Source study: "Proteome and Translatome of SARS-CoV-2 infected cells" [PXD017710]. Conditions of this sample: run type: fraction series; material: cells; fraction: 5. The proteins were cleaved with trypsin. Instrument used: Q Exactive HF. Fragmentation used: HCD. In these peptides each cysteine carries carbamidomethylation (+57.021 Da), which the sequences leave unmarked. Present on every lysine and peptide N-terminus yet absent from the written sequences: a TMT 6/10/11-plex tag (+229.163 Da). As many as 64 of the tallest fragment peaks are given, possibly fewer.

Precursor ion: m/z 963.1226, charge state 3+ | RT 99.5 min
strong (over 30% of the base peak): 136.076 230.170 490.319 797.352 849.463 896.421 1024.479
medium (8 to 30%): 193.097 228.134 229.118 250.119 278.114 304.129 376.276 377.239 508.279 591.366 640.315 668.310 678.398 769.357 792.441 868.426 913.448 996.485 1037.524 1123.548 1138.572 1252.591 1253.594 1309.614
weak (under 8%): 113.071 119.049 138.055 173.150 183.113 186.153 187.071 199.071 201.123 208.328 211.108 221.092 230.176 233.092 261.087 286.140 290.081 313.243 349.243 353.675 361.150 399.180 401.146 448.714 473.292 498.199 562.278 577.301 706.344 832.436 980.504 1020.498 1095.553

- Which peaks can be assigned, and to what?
  * 376.276 = y1 +K
* 490.319 = y2 +N
* 591.366 = y3 +T
* 678.398 = y4 +S
* 792.441 = y5 +N
* 849.463 = y6 +G
* 980.504 = y7 +M
* 1037.524 = y8 +G
* 1138.572 = y9 +T
* 377.239 = b1 +F
* 508.279 = b2 +M
* 668.310 = b3 +C
* 797.352 = b4 +E
* 896.421 = b5 +V
* 1024.479 = b6 +Q
* 1123.548 = b7 +V
* 1252.591 = b8 +E
* 1309.614 = b9 +G
* 473.292 = y2-NH3
* 832.436 = y6-NH3
* 1020.498 = y8-NH3
* 349.243 = a1
* 640.315 = a3
* 769.357 = a4
* 868.426 = a5
* 996.485 = a6
* 1095.553 = a7
* 187.071 = int EG
* 193.097 = int GY-CO
* 201.123 = int EV-CO
* 211.108 = int EV-H2O
* 221.092 = int GY
* 228.134 = int VQ
* 229.118 = int EV
* 250.119 = int YN-CO
* 278.114 = int YN
* 286.140 = int VEG
* 290.081 = int CE
* 498.199 = int GYNY
* 136.076 = immonium Y
* 230.170 = tag ion
* 1253.594 = b8 M+1

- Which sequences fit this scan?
  FMCEVQVEGYNYTGMGNSTNK
Confidence in the match: 99%
Not ruled out: n/a

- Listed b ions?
  b1, b2, b3, b4, b5, b6, b7, b8 and b9.